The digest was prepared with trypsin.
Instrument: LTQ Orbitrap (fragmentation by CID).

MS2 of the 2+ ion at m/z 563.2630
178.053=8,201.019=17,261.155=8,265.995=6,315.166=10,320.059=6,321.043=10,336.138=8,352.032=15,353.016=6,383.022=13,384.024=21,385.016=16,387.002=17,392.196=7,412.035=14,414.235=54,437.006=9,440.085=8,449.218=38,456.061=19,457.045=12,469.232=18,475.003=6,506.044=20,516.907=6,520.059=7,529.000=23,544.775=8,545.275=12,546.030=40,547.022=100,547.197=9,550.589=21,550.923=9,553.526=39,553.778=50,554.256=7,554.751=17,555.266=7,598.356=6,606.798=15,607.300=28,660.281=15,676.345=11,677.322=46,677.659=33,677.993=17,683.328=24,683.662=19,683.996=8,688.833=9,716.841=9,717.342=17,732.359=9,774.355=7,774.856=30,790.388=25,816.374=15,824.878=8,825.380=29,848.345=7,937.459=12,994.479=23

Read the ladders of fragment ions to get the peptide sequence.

The precursor at m/z 563.2630 with charge 2+ has a neutral mass of 1124.511 Da.

y series from the C-terminal end, starting value H2O + H+ (19.018):
y2 261.155: +242.137 = a gap that fits E + L/I, or K + N (order open)
y3 392.196: +131.041 = M
y4 449.218: +57.022 = G
y6 676.345: +227.127 = a gap that fits A + R, or L/I + N, or Q + V (order open)
y7 790.388: +114.043 = N
y8 937.459: +147.071 = F
y9 994.479: +57.020 = G
Taking the last y ion from MH+ leaves 131.04 = M

What the steps support is MGFN{227.127}GM{242.137}; they leave the rest open.

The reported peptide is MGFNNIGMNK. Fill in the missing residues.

NI accounts for the 227.127 gap (calc. 227.127).
NK accounts for the 242.137 gap (calc. 242.138).
The peptide's calculated mass is 1124.511 Da.

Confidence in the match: 99%
Assignments:
| m/z | ion |
|---|---|
| 449.218 | y4 |
| 790.388 | y7 |
| 994.479 | y9 |
| 469.232 | y8(2+) |
| 554.751 | prec-NH3(2+) |
| 660.281 | b6-NH3 |
| 545.275 | y5-NH3 |
| 937.459 | y8 |
| 676.345 | y6 |
| 547.197 | b5-NH3 |
| 261.155 | y2 |
| 336.138 | b3 |
| 848.345 | b8-NH3 |
| 392.196 | y3 |
| 554.256 | prec-H2O(2+) |